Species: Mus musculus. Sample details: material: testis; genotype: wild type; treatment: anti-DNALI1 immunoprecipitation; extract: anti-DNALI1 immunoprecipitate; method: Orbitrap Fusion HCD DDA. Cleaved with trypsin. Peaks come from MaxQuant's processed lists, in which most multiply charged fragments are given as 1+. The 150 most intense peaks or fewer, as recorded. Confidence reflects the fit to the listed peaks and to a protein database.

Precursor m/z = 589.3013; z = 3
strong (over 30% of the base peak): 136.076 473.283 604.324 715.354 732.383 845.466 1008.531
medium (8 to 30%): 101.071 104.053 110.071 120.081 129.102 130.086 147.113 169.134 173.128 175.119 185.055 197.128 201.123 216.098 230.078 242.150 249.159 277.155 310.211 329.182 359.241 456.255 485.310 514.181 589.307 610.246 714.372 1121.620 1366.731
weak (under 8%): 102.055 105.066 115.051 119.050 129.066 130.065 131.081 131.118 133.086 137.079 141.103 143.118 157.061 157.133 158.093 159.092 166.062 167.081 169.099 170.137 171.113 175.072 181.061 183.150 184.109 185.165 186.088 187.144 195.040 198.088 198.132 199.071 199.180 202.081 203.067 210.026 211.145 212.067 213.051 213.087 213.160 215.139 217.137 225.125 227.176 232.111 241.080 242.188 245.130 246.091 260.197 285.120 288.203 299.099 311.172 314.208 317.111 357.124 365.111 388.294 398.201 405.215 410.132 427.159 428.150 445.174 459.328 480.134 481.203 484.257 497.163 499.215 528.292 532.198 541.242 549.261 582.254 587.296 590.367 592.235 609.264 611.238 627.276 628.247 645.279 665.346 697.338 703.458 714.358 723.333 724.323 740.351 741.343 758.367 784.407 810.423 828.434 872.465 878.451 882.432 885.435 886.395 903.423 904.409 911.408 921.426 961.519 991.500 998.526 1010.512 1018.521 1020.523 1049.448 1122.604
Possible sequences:
  DNSQSILYLQMNALR | 99%
PTMs: none
Chemical formula: C75H124N22O25S
Monoisotopic mass: 1764.8829 Da
Precursor error: -0.5 ppm
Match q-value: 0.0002
Measured neutral mass: 1764.882 Da
Annotation: 175.119 y1, 288.203 y2, 359.241 y3, 473.283 y4, 604.324 y5, 732.383 y6, 845.466 y7, 1008.531 y8, 1121.620 y9, 230.078 b2, 317.111 b3, 445.174 b4, 532.198 b5, 645.279 b6, 758.367 b7, 921.426 b8, 158.093 y1-NH3, 456.255 y4-NH3, 587.296 y5-NH3, 715.354 y6-NH3, 828.434 y7-NH3, 991.500 y8-NH3, 212.067 b2-H2O, 213.051 b2-NH3, 299.099 b3-H2O, 427.159 b4-H2O, 627.276 b6-H2O, 740.351 b7-H2O, 741.343 b7-NH3, 903.423 b8-H2O, 904.409 b8-NH3, 202.081 a2, 173.128 int. SI-CO, 186.088 int. NA, 198.088 int. SQ-H2O, 199.180 int. IL-CO, 201.123 int. SI, 216.098 int. SQ, 227.176 int. IL, 242.150 int. LQ, 246.091 int. MN, 249.159 int. LY-CO, 277.155 int. LY, 311.172 int. QSI-H2O, 314.208 int. SIL, 329.182 int. QSI, 405.215 int. YLQ, 101.071 imm. Q, 104.053 imm. M, 136.076 imm. Y, 137.079 imm. Y M+1